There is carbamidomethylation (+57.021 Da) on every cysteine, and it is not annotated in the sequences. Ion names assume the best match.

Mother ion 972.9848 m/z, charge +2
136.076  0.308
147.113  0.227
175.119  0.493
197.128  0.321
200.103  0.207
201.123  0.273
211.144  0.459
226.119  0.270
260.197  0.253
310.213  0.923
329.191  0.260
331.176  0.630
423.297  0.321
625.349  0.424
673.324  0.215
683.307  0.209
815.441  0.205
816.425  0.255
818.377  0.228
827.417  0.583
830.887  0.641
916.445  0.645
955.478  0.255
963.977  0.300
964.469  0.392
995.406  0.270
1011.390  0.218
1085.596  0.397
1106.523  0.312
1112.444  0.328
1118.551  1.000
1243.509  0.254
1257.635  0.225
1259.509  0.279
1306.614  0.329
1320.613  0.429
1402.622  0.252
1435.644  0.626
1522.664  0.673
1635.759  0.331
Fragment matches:
147.11,y1 +K
260.20,y2 +L
1118.55,y11
1320.61,y13 +SD
1435.64,y14 +N[Deamidated]
1522.66,y15 +S
1635.76,y16 +L
818.38,y16^2+
916.45,y18^2+ +PV
211.14,b2 +IP
310.21,b3 +V
423.30,b4 +L
625.35,b6 +SN[Deamidated]
827.42,b8 +SD
963.98,p-H2O^2+
964.47,p-NH3^2+
197.13,PV internal
201.12,LS internal
Likeliest peptide: IPVLSN[Deamidated]SDPSGCSDAALLK, probability 0.99
Chemical formula: C82H137N21O31S
Theoretical neutral mass: 1943.9510 Da
Precursor error: +2.1 ppm
Observed mass: 1943.955 Da
Residues whose order the peaks leave open: S7-D8, P9-L17

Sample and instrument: Sample conditions: organism: Synechococcus; treatment: cyanophage infection. Proteolytic enzyme: trypsin. The measurements used Q Exactive as the mass spectrometer and HCD for fragmentation.